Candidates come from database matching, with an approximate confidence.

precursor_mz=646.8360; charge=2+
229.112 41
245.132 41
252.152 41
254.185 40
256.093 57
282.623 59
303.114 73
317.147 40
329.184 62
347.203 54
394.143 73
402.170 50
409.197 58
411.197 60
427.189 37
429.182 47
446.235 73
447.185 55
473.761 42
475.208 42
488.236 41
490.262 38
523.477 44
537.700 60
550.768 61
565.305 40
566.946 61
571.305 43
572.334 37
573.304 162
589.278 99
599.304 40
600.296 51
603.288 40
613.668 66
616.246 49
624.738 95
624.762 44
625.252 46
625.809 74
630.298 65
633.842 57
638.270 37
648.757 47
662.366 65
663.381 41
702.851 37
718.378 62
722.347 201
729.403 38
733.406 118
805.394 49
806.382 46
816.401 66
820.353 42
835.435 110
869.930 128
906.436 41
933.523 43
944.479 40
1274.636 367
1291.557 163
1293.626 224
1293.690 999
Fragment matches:
662.366,y6
733.406,y7 +A
933.523,y9 +SI
573.304,y11^2+ +PD
245.132,b2 +FP
447.185,b4 +DS
429.182,b4-18
Putative IDs:
1. FPDSIATAETLK (90%)
Formula: C58H93N13O20
Protein match: Oligopeptide transporter, OPT superfamily (Amuc_1222, B2URG2)
Residues the ladder does not order: T7-K12

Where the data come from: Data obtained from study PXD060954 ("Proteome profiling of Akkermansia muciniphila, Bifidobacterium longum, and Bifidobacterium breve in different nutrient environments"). The sample is from Akkermansia muciniphila ATCC BAA-835. Sample conditions: strain: ATCC BAA-835; treatment: monoculture; medium: BHI base medium; material: cell pellet; time: 24 h. Proteins were digested with trypsin. Instrument = timsTOF Pro.